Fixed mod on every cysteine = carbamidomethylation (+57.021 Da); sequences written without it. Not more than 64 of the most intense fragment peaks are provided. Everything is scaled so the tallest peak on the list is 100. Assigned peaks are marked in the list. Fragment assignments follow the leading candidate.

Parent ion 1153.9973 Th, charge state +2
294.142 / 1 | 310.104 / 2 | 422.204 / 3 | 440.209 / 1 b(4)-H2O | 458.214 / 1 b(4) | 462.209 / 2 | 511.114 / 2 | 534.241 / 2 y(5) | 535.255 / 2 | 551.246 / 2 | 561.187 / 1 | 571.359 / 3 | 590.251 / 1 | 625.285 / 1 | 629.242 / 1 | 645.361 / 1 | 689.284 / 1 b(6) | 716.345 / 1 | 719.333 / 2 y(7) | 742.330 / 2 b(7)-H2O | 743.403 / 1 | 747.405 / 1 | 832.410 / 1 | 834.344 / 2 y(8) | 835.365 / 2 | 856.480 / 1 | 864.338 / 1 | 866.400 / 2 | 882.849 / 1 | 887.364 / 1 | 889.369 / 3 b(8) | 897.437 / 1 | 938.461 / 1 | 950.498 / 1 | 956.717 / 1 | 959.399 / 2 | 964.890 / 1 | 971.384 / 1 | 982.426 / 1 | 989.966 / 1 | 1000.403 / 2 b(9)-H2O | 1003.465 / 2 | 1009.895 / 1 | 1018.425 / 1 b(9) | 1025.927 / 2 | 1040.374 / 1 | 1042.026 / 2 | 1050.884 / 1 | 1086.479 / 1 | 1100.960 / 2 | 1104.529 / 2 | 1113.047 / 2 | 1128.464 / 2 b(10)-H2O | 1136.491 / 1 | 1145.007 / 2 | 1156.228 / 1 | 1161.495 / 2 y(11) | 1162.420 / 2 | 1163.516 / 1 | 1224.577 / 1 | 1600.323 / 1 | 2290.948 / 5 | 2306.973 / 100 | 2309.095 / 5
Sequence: EQSICAAEEQPTEDGQSDANK (good)
Mods: only the fixed ones
Chemical formula: C90H143N27O42S
Intensity explained: 10%
Backbone bonds with an ion: 8 of 20
Protein: Translocation protein SEC63 homolog (Sec63, Q8VHE0)
Protein's organism: Mus musculus
Stretches of unproven order: E1-I4, C5-A6, A7-E8, P11-E13, G15-Q16, S17-K21

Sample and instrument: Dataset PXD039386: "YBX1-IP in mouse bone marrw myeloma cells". Source species: Mus musculus. Sample details: material: bone marrow myeloma cells; treatment: immunoprecipitation with anti-YBX1 antibody; extract: YBX1 immunoprecipitate, in-gel trypsin digest. Peptides were generated by digestion with trypsin. The fragmentation method was CID, and the measurements were made on Q Exactive HF.